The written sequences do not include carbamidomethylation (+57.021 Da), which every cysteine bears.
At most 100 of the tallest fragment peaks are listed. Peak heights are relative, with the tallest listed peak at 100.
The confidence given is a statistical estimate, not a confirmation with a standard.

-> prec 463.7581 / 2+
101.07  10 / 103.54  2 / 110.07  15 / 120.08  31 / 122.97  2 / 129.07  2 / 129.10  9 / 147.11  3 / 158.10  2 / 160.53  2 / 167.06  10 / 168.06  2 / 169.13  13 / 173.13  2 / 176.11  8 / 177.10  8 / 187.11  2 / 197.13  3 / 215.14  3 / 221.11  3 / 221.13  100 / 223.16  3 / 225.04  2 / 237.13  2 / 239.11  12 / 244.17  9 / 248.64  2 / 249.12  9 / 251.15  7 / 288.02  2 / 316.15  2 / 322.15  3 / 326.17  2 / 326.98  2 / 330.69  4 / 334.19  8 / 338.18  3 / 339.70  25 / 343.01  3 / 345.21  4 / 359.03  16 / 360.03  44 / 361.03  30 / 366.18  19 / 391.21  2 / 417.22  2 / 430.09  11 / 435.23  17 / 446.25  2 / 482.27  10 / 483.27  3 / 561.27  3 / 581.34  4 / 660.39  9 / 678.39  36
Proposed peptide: TFPVHTPK [very strong]
Elemental formula: C44H67N11O11 | Precursor mass error: -0.5 ppm | Residues the ladder does not order: T1-F2
Fragment assignments:
imm. H	110.07
imm. F	120.08
y1-H2O+	129.10
y1+	147.11
int. PV-CO	169.13
int. PV	197.13
a2+	221.13
int. VH	237.13
int. HT	239.11
y2+	244.17
b2+	249.12
y6-H2O++	330.69
int. PVH	334.19
int. VHT	338.18
y6++	339.70
y3+	345.21
int. PVHT	435.23
y4+	482.27
y5+	581.34
y6-H2O+	660.39
y6+	678.39

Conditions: Sample source (organism): Bacillus amyloliquefaciens. Shotgun proteomic profiling of the secreted proteins of the biocontrol strain Bacillus amyloliquefaciens Ba168 to identify antimicrobial proteins active against apple blue mold (Penicillium expansum). A single culture supernatant protein sample was analysed; no comparative groups. Culture supernatant proteins precipitated with ammonium sulfate, FASP digestion with trypsin, C18 desalting; nanoLC-MS/MS on C18 (60 min gradient) with Q Exactive, positive mode, data-dependent top10 HCD. Recorded for this sample: strain: Ba168 (CGMCC 6462); material: culture supernatant proteins; medium: inorganic nitrogen medium (glucose, ammonium sulfate); time: 72 h; extract: ammonium sulfate precipitate, tryptic digest. Digestion was done with trypsin. Data acquired on Q Exactive.